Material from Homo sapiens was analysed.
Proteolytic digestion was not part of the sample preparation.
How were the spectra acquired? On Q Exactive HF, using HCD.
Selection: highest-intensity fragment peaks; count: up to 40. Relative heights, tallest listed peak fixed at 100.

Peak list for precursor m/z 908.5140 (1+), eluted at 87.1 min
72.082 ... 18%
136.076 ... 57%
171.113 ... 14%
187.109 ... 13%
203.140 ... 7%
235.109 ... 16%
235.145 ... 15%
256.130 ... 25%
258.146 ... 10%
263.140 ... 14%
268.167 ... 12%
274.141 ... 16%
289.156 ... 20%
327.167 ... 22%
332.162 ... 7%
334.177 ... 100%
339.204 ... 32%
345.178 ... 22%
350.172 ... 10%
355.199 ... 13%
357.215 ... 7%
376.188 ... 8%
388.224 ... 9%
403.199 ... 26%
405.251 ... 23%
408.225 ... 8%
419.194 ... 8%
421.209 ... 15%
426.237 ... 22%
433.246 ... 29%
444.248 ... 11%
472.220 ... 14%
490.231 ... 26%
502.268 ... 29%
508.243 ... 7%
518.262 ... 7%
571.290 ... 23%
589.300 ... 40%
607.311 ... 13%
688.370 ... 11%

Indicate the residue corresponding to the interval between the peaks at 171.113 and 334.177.
Here the gap is 163.064, a match for tyrosine (Y) with its residue mass of 163.063.

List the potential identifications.
VAYVSSVAL [95%]

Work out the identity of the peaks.
immonium V at 72.082, immonium Y at 136.076, b2 at 171.113, int VS at 187.109, y2 at 203.140, int AY at 235.109, int YV-CO at 235.145, int VSS-H2O at 256.130, int SVA at 258.146, int YV at 263.140, int VSS at 274.141, int YVS-H2O at 332.162, b3 at 334.177, int SSVA at 345.178, int YVS at 350.172, a4 at 405.251, int AYVS at 421.209, b4 at 433.246, b5-H2O at 502.268, b6-H2O at 589.300, b6 at 607.311, b7-H2O at 688.370

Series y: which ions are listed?
y2.

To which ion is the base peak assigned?
m/z 334.177 = b3; the first 3 residues (VAY), charge 1+.

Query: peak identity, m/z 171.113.
The ion at m/z 171.113 is b2, corresponding to the first 2 residues (VA), charge 1+.

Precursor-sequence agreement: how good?
Theoretical m/z 908.5088; mass error +5.8 ppm.